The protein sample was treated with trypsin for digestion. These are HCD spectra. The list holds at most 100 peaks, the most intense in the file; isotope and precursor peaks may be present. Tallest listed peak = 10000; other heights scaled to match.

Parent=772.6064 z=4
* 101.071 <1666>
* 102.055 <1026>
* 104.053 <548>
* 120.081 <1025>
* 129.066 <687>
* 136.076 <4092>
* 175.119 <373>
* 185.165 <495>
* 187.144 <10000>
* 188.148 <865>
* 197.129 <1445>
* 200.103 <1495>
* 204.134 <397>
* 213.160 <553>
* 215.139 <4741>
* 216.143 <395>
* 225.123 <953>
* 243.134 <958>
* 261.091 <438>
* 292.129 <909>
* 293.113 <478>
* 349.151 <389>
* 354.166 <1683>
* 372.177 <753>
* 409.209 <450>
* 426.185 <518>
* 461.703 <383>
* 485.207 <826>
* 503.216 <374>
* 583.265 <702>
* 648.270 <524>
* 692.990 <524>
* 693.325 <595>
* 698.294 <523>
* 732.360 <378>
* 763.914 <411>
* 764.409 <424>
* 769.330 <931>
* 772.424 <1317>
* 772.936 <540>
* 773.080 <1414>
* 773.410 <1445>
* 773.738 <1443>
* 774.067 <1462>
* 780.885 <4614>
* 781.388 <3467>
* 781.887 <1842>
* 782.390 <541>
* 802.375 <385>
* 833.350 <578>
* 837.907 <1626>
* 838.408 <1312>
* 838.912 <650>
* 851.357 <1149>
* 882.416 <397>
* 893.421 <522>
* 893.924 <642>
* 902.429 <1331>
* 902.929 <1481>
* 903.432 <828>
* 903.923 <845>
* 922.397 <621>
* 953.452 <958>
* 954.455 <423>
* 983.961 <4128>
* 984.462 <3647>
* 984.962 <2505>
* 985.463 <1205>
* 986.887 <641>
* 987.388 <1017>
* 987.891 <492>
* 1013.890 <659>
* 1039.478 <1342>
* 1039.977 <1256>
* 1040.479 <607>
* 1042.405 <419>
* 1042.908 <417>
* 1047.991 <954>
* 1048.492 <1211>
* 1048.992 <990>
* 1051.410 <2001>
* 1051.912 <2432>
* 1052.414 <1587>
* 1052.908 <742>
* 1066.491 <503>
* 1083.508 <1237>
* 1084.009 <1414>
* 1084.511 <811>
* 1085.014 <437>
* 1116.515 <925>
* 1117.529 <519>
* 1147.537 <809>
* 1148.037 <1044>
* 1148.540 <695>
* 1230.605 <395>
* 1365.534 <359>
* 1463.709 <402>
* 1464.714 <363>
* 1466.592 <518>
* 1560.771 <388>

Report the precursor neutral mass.
M = (m/z − 1.00728) × 4 = 3086.396 Da.

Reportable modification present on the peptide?
Negative.

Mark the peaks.
imm. Q 101.071, a1 102.055, imm. M 104.053, internal GA 129.066, imm. Y 136.076, y1 175.119, internal AQ 200.103, a2 215.139, a2 13C 216.143, b2-H2O 225.123, b2 243.134, internal EM 261.091, internal YQ 292.129, internal YE 293.113, internal YQG 349.151, b3-H2O 354.166, b3 372.177, b4-H2O 485.207, b4 503.216, y4 583.265, b5-H2O 648.270, y5 698.294, y12++ 732.360, y6 769.330, y13++ 780.885, y13++ 13C 781.388, y13++ 13C2 781.887, y13++ 13C3 782.390, b7-H2O 833.350, y14++ 837.907, y14++ 13C 838.408, y14++ 13C2 838.912, b7 851.357, y7 882.416, y15-H2O++ 893.421, y15-H2O++ 13C 893.924, y15++ 902.429, y15++ 13C 902.929, y15++ 13C2 903.432, b8 922.397, y8 953.452, y8 13C 954.455, y16++ 983.961, y16++ 13C 984.462, y16++ 13C2 984.962, y16++ 13C3 985.463, y17-NH3++ 1039.478, y17-NH3++ 13C 1039.977, y17-NH3++ 13C2 1040.479, y17++ 1047.991, y17++ 13C 1048.492, y17++ 13C2 1048.992, y18++ 1083.508, y18++ 13C 1084.009, y18++ 13C2 1084.511, y18++ 13C3 1085.014, y9 1116.515, y20++ 1147.537, y20++ 13C 1148.037, y20++ 13C2 1148.540, y12 1463.709, y12 13C 1464.714, y13 1560.771

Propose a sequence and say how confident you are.
EIEMYQGAAQYENPPHIYALADNMYR - firm

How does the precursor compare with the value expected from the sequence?
m/z calculated: 772.6048. Resulting error: +2.0 ppm.

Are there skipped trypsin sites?
Count: 0.

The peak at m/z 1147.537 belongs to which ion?
m/z 1147.537, ion y20++, the last 20 residues (GAAQYENPPHIYALADNMYR), charge 2+.

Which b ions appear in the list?
b2, b3, b4, b7 and b8.